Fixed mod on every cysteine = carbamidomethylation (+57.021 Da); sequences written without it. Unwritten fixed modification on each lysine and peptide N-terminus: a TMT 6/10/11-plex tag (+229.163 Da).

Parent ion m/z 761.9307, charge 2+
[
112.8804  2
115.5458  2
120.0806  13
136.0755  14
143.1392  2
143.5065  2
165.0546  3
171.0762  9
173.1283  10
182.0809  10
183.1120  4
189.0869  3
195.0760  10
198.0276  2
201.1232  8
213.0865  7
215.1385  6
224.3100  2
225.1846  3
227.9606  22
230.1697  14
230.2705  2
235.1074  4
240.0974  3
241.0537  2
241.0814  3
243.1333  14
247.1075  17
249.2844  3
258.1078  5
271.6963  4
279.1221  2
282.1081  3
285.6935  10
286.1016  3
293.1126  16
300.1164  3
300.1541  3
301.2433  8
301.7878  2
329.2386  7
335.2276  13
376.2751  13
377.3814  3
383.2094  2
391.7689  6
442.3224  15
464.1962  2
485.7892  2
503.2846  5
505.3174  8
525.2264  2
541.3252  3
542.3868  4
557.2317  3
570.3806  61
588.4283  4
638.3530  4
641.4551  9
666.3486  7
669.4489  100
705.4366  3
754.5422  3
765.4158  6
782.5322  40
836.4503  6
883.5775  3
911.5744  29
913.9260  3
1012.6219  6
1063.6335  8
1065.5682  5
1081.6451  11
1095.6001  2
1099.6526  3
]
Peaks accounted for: 182.0809 y1+ +Y, 329.2386 b1+ +V, 442.3224 b2+ +L, 570.3806 b3+ +Q, 669.4489 b4+ +V, 782.5322 b5+ +I, 911.5744 b6+ +E, 1012.6219 b7+ +T, 1099.6526 b8+ +S, 293.1126 y2-H2O+, 1081.6451 b8-H2O+, 301.2433 a1+, 542.3868 a3+, 641.4551 a4+, 754.5422 a5+, 883.5775 a6+, 171.0762 TS-H2O internal, 173.1283 SL-CO internal, 183.1120 SL-H2O internal, 189.0869 TS internal, 201.1232 SL internal, 215.1385 IE-CO internal, 243.1333 IE internal, 136.0755 Imm-Y, 230.1697 tag ion
First choice: VLQVIETSLEY
Confidence in the match: very high
Not ruled out: none found
Chemical formula: C67[13C]4H116N13[15N]O22; Calculated mass: 1521.8493 Da; Mass error: -1.6 ppm; Intensity explained: 62%; Cleavages seen: 9 of 10; Protein: Maternal effect protein oskar (osk, P25158); Order not shown by the fragments: L9-E10

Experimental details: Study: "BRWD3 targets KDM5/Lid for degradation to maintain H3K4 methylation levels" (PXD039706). The sample under study is from Drosophila melanogaster. Sample details: material: embryos; time: 18-24 h after egg laying; extract: anti-HA immunoprecipitation; mixed conditions: BRWD3-HA IP and Oregon-R control IP, 3 replicates each. Proteins were subjected to digestion with trypsin. Instrument: Orbitrap Fusion; fragmentation: HCD.